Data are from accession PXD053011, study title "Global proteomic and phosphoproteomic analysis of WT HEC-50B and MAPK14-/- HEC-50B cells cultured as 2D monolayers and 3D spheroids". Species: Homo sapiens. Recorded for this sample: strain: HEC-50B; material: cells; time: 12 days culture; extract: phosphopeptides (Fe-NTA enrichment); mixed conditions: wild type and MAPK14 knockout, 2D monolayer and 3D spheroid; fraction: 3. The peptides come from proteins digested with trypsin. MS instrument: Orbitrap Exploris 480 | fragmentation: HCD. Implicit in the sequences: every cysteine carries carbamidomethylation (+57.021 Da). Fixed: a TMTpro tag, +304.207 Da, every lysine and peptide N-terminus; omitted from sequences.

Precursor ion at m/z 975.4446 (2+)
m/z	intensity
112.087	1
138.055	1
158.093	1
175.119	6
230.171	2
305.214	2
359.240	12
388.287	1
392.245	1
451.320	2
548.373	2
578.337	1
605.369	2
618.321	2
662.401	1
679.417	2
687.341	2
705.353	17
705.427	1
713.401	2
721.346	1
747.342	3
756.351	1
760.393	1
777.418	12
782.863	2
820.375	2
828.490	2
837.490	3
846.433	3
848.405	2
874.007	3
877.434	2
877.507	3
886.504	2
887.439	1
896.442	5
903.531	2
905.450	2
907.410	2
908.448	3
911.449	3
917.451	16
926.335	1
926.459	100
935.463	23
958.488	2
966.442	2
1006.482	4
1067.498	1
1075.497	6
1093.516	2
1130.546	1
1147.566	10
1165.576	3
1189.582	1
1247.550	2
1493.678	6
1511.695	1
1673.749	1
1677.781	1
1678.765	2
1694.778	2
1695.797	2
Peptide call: SGRGDS[+79.9663]VSDSGSDALR (secure, 99%)
Modifications: phosphorylation on S6 | Molecular formula: C67[13C]7H126N23[15N]2O34P | Calculated monoisotopic mass: 1948.8812 Da | Mass error: -3.4 ppm | Explained intensity: 64% | Backbone bonds with an ion: 10 of 15 | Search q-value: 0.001 | Taxon: Homo sapiens | Termini: one end was not made by the enzyme | Order not fixed by the main ion series: G2-R3, G4-D5, G11-D13, A14-L15
Matched peaks:
imm R-NH3 112.087
y1-NH3 158.093
y1 175.119
intact tag 305.214
y3 359.240
b1 392.245
b3 605.369
y6 618.321
y7-H2O 687.341
y7 705.353
b13-H3PO4^2 747.342
b5-NH3 760.393
b5 777.418
b14-H3PO4^2 782.863
y8 820.375
b6-H3PO4 846.433
y9 907.410
prec-H3PO4^2 926.459
prec-H2O^2 966.442
y10 1006.482
y11-H3PO4 1075.497
b9-H3PO4 1147.566
y13-H3PO4 1247.550
b13-H3PO4 1493.678